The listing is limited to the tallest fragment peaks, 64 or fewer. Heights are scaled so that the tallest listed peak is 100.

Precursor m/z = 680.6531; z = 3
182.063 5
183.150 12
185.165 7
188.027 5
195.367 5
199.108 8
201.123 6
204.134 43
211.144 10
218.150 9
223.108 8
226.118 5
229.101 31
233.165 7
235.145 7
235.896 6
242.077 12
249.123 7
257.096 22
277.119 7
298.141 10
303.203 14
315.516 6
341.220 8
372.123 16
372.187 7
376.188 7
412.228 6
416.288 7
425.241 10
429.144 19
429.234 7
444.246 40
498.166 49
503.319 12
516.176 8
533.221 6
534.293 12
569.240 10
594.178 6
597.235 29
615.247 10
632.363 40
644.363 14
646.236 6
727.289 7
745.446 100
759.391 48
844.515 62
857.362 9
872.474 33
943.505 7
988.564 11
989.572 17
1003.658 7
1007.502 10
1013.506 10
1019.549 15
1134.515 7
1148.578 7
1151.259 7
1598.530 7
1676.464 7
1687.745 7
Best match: NSEAEDVFEFLDSLPEAK
Confidence: probable
Modified residues: none
Calculated monoisotopic mass: 2038.9371 Da
Explained intensity: 19%
Protein match: Maintenance of telomere capping protein 1 (MTC1, P47018)
Residues: 6-23
Protein's organism: Saccharomyces cerevisiae
Measured neutral mass: 2038.937 Da
Fragment ions: 201.123 [y_2-NH3] | 218.150 [y_2] | 444.246 [y_4] | 644.363 [y_6] | 646.236 [b_6] | 727.289 [b_7-H2O] | 759.391 [y_7] | 872.474 [y_8] | 1019.549 [y_9] | 1148.578 [y_10]

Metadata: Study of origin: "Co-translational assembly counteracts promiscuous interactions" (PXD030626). Species of origin: Saccharomyces cerevisiae. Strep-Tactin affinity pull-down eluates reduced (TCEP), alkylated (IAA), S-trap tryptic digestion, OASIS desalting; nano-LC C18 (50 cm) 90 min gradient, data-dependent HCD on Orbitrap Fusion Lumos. Recorded for this sample: material: affinity pull-down eluate. The digestion used trypsin. Acquisition was done on Orbitrap Fusion Lumos. Fragment peaks have been charge-reduced to 1+ wherever their charge could be determined.